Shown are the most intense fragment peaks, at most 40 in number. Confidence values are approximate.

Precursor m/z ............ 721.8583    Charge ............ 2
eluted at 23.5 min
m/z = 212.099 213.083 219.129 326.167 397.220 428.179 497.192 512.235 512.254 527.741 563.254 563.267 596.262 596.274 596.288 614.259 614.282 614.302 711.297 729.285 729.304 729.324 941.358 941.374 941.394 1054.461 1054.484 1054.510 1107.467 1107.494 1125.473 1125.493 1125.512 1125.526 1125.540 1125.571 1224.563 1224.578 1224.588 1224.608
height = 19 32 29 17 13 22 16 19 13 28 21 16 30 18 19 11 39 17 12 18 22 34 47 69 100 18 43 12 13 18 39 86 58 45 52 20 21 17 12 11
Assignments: 219.129 (y_2 +VT) | 213.083 (b_2 +DP) | 428.179 (b_4 +NT) | 614.282 (b_6 +SV) | 729.304 (b_7 +D) | 941.394 (b_9 +PD) | 1054.461 (b_10 +L) | 1125.512 (b_11 +A) | 1224.578 (b_12 +V) | 497.192 (b_5-18) | 596.262 (b_6-18) | 711.297 (b_7-18) | 1107.494 (b_11-18) | 326.167 (internal PDL)
Possible identities: {"DPNTSVDPDLAVVT": "confident"}
PTMs: none | Molecular formula: C61H99N15O25 | Monoisotopic mass: 1441.6937 Da | Mass error: +5.8 ppm | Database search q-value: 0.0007 | Observed mass: 1441.702 Da

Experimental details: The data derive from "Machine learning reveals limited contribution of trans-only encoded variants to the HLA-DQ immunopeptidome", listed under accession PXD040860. Origin (species): Homo sapiens. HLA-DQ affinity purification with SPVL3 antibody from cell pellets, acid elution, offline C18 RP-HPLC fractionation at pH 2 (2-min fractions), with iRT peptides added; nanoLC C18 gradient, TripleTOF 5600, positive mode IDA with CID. The sample: run type: fraction series; strain: IHW09060; material: HLA-homozygous B lymphoblastoid cells; medium: RPMI with 15% fetal bovine serum and sodium pyruvate; extract: HLA-DQ-bound peptides (SPVL3 antibody affinity eluate); fraction: RP-HPLC fraction 21. No digest: the peptides were measured without adding a protease. Mass spectrometer: TripleTOF 5600.